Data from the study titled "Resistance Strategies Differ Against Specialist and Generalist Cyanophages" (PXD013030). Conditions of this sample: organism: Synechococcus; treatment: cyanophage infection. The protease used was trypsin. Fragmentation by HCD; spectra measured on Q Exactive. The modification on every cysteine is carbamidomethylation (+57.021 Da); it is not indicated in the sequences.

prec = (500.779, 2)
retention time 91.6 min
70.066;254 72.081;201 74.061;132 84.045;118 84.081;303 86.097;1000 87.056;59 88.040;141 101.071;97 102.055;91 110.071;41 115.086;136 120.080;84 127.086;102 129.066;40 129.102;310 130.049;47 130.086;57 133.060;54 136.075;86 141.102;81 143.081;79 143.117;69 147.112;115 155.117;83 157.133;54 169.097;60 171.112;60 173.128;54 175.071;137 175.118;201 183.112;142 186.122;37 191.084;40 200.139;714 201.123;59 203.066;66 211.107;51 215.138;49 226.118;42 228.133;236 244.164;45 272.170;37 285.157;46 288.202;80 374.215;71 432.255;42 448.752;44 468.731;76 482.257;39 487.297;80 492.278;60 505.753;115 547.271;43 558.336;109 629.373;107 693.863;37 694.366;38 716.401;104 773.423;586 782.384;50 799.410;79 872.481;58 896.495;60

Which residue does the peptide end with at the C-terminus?
Arginine, symbol R.

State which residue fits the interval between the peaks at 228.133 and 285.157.
The distance between the peaks is 57.024, which fits the residue mass of glycine (G), 57.021.

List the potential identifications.
NLGSAALAQR - high

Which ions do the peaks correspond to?
86.097: imm L/I
200.139: a2
773.423: y8
228.133: b2
175.118: y1
115.086: int(AA-28)
84.045: imm Q-17
558.336: y5
629.373: y6
716.401: y7
101.071: imm Q
487.297: y4
143.081: int(AA)
374.215: y3
143.117: int(LG-28)
171.112: int(LG)
87.056: a1
211.107: b2-17
285.157: b3

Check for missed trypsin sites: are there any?
It has none.

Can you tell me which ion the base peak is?
At m/z 86.097: imm L/I, corresponding to the immonium ion of leucine or isoleucine.

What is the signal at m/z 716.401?
The ion at m/z 716.401 is y7, corresponding to the last 7 residues (SAALAQR), charge 1+.